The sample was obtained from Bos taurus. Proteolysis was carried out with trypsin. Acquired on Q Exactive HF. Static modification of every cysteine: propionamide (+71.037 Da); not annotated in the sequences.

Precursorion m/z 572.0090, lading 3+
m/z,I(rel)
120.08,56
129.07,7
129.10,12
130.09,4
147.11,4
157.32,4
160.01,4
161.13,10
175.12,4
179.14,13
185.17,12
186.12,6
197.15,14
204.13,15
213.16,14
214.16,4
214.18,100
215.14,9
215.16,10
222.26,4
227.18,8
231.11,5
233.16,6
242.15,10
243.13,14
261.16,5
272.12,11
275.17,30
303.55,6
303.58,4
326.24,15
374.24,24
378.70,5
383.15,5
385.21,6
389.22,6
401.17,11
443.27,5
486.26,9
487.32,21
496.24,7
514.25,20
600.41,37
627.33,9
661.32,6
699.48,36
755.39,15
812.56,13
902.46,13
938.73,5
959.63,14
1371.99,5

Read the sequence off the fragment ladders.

The 3+ precursor ion, m/z 572.0090, has neutral mass 1713.005 Da.

Start at 19.018 (water plus a proton) and follow the y series from the C-terminus:
y1 147.11: +128.09 = K
y2 204.13: +57.02 = G
y3 275.17: +71.04 = A
y4 374.24: +99.07 = V
y5 487.32: +113.08 = L/I
y6 600.41: +113.09 = L/I
y7 699.48: +99.07 = V
y8 812.56: +113.08 = L/I
y9 959.63: +147.07 = F
Remainder from the last y ion to MH+: 754.38 = an open gap

b series, N-terminal residue first, counted from a proton (1.007):
b2 243.13: +242.12 = a gap that may be E + L/I, or K + N (this step gives no order)
b? 514.25: +271.12 = a gap that may be D + R (this step gives no order)
b? 627.33: +113.08 = L/I
b? 755.39: +128.06 = Q
b? 902.46: +147.07 = F

That gives [242.12 Da][271.12 Da]LQFLVLLVAGK; these steps do not settle the rest. Leu and Ile weigh the same, so both are written L.

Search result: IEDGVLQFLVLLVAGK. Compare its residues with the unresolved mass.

IE accounts for the 242.12 gap (calc. 242.127).
DGV accounts for the 271.12 gap (calc. 271.117).
Its calculated mass is 1713.008 Da, and the precursor gives 1713.005.

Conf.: 99%
Fragment matches:
m/z 120.08: F immonium
m/z 600.41: y6+
m/z 699.48: y7+
m/z 275.17: y3+
m/z 374.24: y4+
m/z 487.32: y5+
m/z 514.25: b5+
m/z 755.39: b7+
m/z 326.24: int. LVL
m/z 204.13: y2+
m/z 959.63: y9+
m/z 243.13: b2+
m/z 213.16: int. VL
m/z 812.56: y8+
m/z 902.46: b8+
m/z 185.17: int. VL-CO
m/z 129.10: y1-H2O+
m/z 401.17: int. EDGV
m/z 272.12: int. DGV
m/z 242.15: int. LQ
m/z 627.33: b6+
m/z 215.14: a2+
m/z 486.26: a5+
m/z 227.18: int. LL
m/z 129.07: int. AG
m/z 496.24: b5-H2O+
m/z 233.16: int. FL-CO
m/z 385.21: int. DGVL
m/z 389.22: int. LQF
m/z 186.12: y2-H2O+
m/z 261.16: int. FL
m/z 147.11: y1+
m/z 130.09: y1-NH3+
m/z 214.16: int. LQ-CO